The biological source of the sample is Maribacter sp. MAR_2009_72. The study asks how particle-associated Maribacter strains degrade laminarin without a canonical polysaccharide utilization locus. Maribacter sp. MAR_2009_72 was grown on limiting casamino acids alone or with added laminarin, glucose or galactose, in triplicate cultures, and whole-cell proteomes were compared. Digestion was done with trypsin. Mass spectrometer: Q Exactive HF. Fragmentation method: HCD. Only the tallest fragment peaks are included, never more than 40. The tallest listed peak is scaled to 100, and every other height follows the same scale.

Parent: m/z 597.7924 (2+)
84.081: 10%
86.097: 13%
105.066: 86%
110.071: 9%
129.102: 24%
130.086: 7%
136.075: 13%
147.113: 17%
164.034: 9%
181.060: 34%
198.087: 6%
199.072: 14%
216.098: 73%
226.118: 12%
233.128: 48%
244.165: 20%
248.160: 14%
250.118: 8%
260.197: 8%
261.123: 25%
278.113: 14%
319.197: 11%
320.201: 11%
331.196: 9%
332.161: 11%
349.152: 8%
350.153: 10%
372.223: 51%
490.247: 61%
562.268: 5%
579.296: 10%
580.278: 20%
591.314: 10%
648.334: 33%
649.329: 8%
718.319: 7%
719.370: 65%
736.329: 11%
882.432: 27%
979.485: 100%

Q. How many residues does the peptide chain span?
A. Number of residues: 11.

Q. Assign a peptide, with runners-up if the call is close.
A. SQPYAGPYSPK (prob. 99%)

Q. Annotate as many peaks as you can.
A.
| m/z | ion |
|---|---|
| 147.113 | y1+ |
| 244.165 | y2+ |
| 331.196 | y3+ |
| 591.314 | y5+ |
| 648.334 | y6+ |
| 719.370 | y7+ |
| 882.432 | y8+ |
| 979.485 | y9+ |
| 490.247 | y9++ |
| 216.098 | b2+ |
| 129.102 | y1-H2O+ |
| 130.086 | y1-NH3+ |
| 198.087 | b2-H2O+ |
| 199.072 | b2-NH3+ |
| 226.118 | int. QP |
| 233.128 | int. PY-CO |
| 261.123 | int. PY |
| 332.161 | int. PYA |
| 84.081 | immonium K-NH3 |
| 136.075 | immonium Y |